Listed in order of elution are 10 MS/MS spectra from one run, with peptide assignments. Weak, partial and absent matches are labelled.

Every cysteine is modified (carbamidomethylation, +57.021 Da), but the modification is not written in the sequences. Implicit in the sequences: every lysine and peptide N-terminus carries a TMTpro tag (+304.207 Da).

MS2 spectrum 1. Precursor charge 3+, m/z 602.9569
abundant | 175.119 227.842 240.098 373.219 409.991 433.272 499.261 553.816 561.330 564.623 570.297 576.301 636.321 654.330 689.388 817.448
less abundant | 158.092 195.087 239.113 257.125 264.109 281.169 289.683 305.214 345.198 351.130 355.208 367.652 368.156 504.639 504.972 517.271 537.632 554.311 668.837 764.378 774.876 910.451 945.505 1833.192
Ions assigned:
175.119  y1
373.219  y3
367.652  y6^2+
433.272  b1
561.330  b2
689.388  b3
817.448  b4
945.505  b5
158.092  y1-NH3
355.208  y3-H2O
499.261  y5-H3PO4
636.321  y6-H3PO4
764.378  y7-H3PO4
668.837  b9-H3PO4^2+
570.297  prec-H3PO4^3+
195.087  int(HG)
257.125  int(QQ)
305.214  tag ion
Call: QQQQQQHGS[Phospho]PTR - 99%
Modified residues: phosphorylation on S9
Calculated monoisotopic mass: 1805.8495 Da

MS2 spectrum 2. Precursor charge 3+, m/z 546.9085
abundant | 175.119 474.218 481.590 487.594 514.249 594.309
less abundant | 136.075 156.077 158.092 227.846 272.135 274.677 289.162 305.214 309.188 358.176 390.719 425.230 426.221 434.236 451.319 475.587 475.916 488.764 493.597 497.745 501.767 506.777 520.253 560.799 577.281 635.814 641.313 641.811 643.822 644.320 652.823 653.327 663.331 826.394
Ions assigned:
175.119  y1
289.162  y2
426.221  y3
594.309  y5
274.677  b2^2+
358.176  b3^2+
158.092  y1-NH3
272.135  y2-NH3
577.281  y5-NH3
663.331  y6-H3PO4
826.394  y7-H3PO4
309.188  b3-H3PO4^2+
390.719  b4-H3PO4^2+
474.218  b5-H3PO4^2+
514.249  prec-H3PO4^3+
136.075  immonium Y
305.214  tag ion
Call: SRS[Phospho]YS[Phospho]PAHNR - 90% / S[Phospho]RSYS[Phospho]PAHNR - 10%
Modified residues: phosphorylation on S3 and phosphorylation on S5
Calculated monoisotopic mass: 1637.7037 Da

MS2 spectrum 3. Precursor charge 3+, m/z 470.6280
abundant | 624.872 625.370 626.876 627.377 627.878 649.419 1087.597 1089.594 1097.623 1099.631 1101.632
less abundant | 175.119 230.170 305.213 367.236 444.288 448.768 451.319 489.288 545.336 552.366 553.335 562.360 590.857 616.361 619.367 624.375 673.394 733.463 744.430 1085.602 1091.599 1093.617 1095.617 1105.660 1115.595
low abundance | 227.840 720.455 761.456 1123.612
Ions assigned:
451.319  y1
552.366  y2
649.419  y3
720.455  y4
562.360  b2
761.456  b4
545.336  b2-NH3
673.394  b3-NH3
744.430  b4-NH3
733.463  a4
305.213  tag ion
Call: RTQAPTK - 99%
Modified residues: only the fixed ones
Calculated monoisotopic mass: 1408.8647 Da

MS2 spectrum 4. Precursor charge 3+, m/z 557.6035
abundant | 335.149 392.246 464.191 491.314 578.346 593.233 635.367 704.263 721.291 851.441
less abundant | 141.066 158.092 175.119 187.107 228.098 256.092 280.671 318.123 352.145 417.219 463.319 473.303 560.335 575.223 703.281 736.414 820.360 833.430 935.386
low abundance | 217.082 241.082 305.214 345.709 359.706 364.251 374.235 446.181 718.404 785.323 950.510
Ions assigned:
175.119  y1
335.149  y2
464.191  y3
593.233  y4
721.291  y5
820.360  y6
935.386  y7
392.246  b1
491.314  b2
578.346  b3
635.367  b4
736.414  b5
851.441  b6
950.510  b7
158.092  y1-NH3
318.123  y2-NH3
446.181  y3-H2O
575.223  y4-H2O
703.281  y5-H2O
704.263  y5-NH3
352.145  y5-H2O^2+
473.303  b2-H2O
560.335  b3-H2O
718.404  b5-H2O
833.430  b6-H2O
364.251  a1
463.319  a2
187.107  int(VS)
217.082  int(TD)
305.214  tag ion
Call: SVSGTDVQEECR - 99%
Modified residues: only the fixed ones
Calculated monoisotopic mass: 1669.7902 Da

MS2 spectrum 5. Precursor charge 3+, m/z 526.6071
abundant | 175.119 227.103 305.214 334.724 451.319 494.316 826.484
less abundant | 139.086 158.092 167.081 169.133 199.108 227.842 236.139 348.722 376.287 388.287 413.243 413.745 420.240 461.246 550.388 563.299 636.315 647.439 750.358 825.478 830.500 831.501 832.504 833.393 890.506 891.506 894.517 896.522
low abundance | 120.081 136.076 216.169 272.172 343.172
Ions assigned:
451.319  y1
550.388  y2
647.439  y3
420.240  b1
636.315  b3
750.358  b4
833.393  b5-H3PO4
305.214  tag ion
Call: DSENT[Phospho]PVK - 99%
Modified residues: phosphorylation on T5
Calculated monoisotopic mass: 1576.7995 Da

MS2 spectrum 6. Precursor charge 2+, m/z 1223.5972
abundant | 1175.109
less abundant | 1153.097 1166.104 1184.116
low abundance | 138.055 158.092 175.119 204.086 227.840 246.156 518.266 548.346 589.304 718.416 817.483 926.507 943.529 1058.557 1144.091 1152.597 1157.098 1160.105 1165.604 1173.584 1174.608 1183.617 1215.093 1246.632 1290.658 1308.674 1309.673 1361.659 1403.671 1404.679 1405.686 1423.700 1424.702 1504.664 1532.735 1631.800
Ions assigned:
175.119  y1
246.156  y2
518.266  y5
589.304  y6
943.529  y9
1058.557  y10
1173.584  y11
1403.671  y13
548.346  b2
158.092  y1-NH3
926.507  y9-NH3
718.416  b4-H3PO4
817.483  b5-H3PO4
1290.658  b9-H3PO4
1405.686  b10-H3PO4
1174.608  prec-H3PO4^2+
1215.093  prec-NH3^2+
1404.679  y13 13C
Call: SRTS[Phospho]VQTEDDQLIAGQSAR - 70% / SRT[Phospho]SVQTEDDQLIAGQSAR - 25%

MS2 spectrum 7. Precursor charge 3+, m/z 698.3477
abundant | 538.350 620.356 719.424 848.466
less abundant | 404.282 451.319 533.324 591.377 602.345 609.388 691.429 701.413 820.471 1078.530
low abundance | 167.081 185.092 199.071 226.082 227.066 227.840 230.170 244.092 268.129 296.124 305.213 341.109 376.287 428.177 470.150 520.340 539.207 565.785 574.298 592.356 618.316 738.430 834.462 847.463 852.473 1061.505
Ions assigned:
451.319  y1
538.350  y2
609.388  y3
738.430  y4
852.473  y5
404.282  b1
533.324  b2
620.356  b3
719.424  b4
848.466  b5
520.340  y2-H2O
591.377  y3-H2O
834.462  y5-H2O
574.298  y8-H3PO4^2+
602.345  b3-H2O
701.413  b4-H2O
376.287  a1
592.356  a3
691.429  a4
820.471  a5
226.082  int(EN-H2O)
244.092  int(EN)
305.213  tag ion
Call: VESVEPS[Phospho]ENEASK - 99%
Modified residues: phosphorylation on S7
Calculated monoisotopic mass: 2092.0222 Da

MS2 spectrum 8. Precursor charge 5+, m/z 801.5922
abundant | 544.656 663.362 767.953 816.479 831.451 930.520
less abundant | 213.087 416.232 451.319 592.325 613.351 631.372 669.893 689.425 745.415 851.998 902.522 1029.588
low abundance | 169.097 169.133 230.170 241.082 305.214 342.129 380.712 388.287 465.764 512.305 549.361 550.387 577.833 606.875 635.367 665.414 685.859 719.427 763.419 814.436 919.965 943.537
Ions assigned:
451.319  y1
689.425  y3
577.833  y7^2+
613.351  y8^2+
669.893  y9^2+
719.427  y10^2+
767.953  y11^2+
512.305  y11^3+
816.479  y12^2+
544.656  y12^3+
851.998  y13^2+
902.522  y14^2+
592.325  b3
663.362  b4
831.451  b6
930.520  b7
1029.588  b8
635.367  a4
169.097  int(AP)
213.087  int(PD)
305.214  tag ion
Call: GTEAPAVVT[Phospho]EEEDDDEETAPPVIAPRPDHTK - 95%
Modified residues: phosphorylation on T9
Calculated monoisotopic mass: 4002.9233 Da

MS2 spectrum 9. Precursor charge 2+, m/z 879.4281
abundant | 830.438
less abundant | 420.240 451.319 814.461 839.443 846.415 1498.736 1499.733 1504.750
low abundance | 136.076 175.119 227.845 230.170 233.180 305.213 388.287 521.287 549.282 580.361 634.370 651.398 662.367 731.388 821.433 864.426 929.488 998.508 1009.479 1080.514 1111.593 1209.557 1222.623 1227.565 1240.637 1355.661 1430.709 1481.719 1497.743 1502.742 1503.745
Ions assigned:
451.319  y1
580.361  y2
651.398  y3
814.461  y4
929.488  y5
420.240  b1
549.282  b2
662.367  b3
998.508  y6-H3PO4
1111.593  y7-H3PO4
1240.637  y8-H3PO4
731.388  b4-H3PO4
846.415  b5-H3PO4
1009.479  b6-H3PO4
1080.514  b7-H3PO4
521.287  a2
634.370  a3
830.438  prec-H3PO4^2+
136.076  immonium Y
305.213  tag ion
Call: DELS[Phospho]DYAEK - 99%
Modified residues: phosphorylation on S4
Calculated monoisotopic mass: 1756.8418 Da

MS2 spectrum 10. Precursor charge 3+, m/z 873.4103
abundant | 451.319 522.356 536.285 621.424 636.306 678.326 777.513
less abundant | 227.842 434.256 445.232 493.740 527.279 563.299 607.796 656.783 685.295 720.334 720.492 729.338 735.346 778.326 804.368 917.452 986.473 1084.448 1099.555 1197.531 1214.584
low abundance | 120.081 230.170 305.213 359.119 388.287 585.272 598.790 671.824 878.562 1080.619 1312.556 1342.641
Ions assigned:
451.319  y1
522.356  y2
621.424  y3
720.492  y4
777.513  y5
878.562  y6
1080.619  y8
434.256  b1
563.299  b2
678.326  b3
735.346  b4
804.368  b5-H3PO4
917.452  b6-H3PO4
1084.448  b7-H3PO4
1197.531  b8-H3PO4
1312.556  b9-H3PO4
359.119  int(DGAD)
305.213  tag ion
Call: EEDGS[Phospho]LS[Phospho]LDGADSTGVVAK - 99%
Modified residues: phosphorylation on S5 and phosphorylation on S7
Calculated monoisotopic mass: 2617.2058 Da

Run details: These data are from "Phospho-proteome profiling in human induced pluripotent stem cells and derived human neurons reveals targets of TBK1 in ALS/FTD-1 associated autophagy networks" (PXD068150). Sample from Homo sapiens. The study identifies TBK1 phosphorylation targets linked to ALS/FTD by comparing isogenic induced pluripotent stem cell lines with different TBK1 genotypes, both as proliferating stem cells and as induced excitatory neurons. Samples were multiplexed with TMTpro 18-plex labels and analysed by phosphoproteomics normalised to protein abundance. Experimental condition: method: TMTpro 18-plex, Orbitrap HCD MS2. Digested with trypsin. Fragmentation | HCD.